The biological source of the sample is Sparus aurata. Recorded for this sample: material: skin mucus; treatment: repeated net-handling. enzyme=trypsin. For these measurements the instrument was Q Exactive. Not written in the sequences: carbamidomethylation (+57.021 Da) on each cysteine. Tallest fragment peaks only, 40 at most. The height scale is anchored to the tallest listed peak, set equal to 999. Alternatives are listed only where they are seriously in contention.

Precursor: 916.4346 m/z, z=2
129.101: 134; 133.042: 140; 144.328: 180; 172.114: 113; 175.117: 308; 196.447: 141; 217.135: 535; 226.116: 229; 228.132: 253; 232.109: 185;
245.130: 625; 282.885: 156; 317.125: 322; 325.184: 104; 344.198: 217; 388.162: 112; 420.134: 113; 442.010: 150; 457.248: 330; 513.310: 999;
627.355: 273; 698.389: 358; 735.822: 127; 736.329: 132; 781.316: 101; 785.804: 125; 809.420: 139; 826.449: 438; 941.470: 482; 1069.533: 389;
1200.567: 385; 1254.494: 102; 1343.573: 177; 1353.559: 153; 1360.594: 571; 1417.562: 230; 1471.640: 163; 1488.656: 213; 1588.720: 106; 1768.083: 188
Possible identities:
1. MLVQCMQDQANPQIR (confidence 0.99)
Mods: only the fixed ones
Formula: C74H126N24O24S3
Monoisotopic mass: 1830.8539 Da
Protein: Karyopherin (importin) beta 3 (IPO5, A0A671UIE3)
Location: 177-191
Species: Sparus aurata
Observed mass: 1830.855 Da
Order taken from the database: M1-L2, P12-I14
Fragment assignments: 175.117 = y1 | 513.310 = y4 | 627.355 = y5 | 698.389 = y6 | 826.449 = y7 | 941.470 = y8 | 1069.533 = y9 | 1200.567 = y10 | 1360.594 = y11 | 1488.656 = y12 | 245.130 = b2 | 344.198 = b3 | 809.420 = y7-NH3 | 1343.573 = y11-NH3 | 1471.640 = y12-NH3 | 735.822 = y12-H2O++ | 217.135 = a2 | 226.116 = internal-PQ | 228.132 = internal-VQ | 388.162 = internal-VQC | 420.134 = internal-QCM | 133.042 = Imm-C(cam) | 736.329 = y12-H2O++ isotope